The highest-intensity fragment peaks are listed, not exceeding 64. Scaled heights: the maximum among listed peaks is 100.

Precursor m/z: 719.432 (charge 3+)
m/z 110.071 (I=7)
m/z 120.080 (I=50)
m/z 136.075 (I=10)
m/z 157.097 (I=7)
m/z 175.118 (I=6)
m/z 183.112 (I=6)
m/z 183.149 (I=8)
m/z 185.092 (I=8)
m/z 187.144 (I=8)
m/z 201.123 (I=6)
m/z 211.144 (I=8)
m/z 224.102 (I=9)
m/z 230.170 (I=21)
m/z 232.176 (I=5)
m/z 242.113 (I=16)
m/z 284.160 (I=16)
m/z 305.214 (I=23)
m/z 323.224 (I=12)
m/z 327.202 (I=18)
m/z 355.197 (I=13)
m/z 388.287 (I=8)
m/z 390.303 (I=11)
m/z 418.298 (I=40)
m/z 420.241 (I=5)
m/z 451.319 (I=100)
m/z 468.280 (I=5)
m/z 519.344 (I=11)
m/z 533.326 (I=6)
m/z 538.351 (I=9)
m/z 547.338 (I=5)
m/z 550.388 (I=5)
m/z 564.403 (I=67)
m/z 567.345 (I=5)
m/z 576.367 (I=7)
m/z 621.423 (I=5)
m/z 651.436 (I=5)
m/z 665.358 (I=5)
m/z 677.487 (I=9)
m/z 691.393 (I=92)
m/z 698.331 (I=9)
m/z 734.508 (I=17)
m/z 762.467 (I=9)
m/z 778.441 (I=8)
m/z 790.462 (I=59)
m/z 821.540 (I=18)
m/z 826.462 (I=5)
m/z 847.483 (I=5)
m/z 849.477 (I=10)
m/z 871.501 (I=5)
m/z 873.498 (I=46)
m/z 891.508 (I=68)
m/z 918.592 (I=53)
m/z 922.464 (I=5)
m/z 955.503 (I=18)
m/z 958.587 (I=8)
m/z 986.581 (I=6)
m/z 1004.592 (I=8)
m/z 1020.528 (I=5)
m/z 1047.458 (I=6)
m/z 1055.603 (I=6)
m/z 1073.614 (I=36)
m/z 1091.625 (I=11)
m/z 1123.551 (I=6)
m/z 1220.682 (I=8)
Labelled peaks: y1 +K[TMTpro] 451.319, y2 +I 564.403, y3 +I 677.487, y4 +G 734.508, y5 +S 821.540, y6 +P 918.592, b1 +[TMTpro]-I 418.298, b2 +T 519.344, b3 +G 576.367, b4 +D 691.393, b5 +V 790.462, b6 +T 891.508, b7 +I 1004.592, b8 +S 1091.625, b6-H2O 873.498, b7-H2O 986.581, b8-H2O 1073.614, b9-H2O 1220.682, a1 390.303, a5 762.467, PS-CO internal 157.097, VT-H2O internal 183.112, PS internal 185.092, VT internal 201.123, PSG-H2O internal 224.102, PSG internal 242.113, PSGI internal 355.197, PSGII internal 468.280, Imm-F 120.080, tag ion 305.214
Putative IDs:
1) [TMTpro]-ITGDVTISFPSGIIK[TMTpro] (confidence 99%)
Modifications: a TMTpro tag on the N-terminus and a TMTpro tag on K15 | Molecular formula: C87[13C]14H168N18[15N]4O28 | Calculated mass: 2155.2750 Da | Share of listed intensity explained: 75% | Bond coverage: 14 of 14 | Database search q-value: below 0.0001 | Protein match: F-BAR domain only protein 2 (Fcho2, Q3UQN2) | Position in protein: 568-582 | Measured neutral mass: 2155.274 Da | Order not shown by the fragments: none

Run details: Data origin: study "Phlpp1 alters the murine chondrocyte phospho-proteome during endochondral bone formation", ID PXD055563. The material is from Mus musculus. Sample details: material: chondrocytes; extract: total protein (unenriched); fraction: 05. Cleavage enzyme: trypsin. Measurements were performed with Orbitrap Fusion Lumos as the instrument.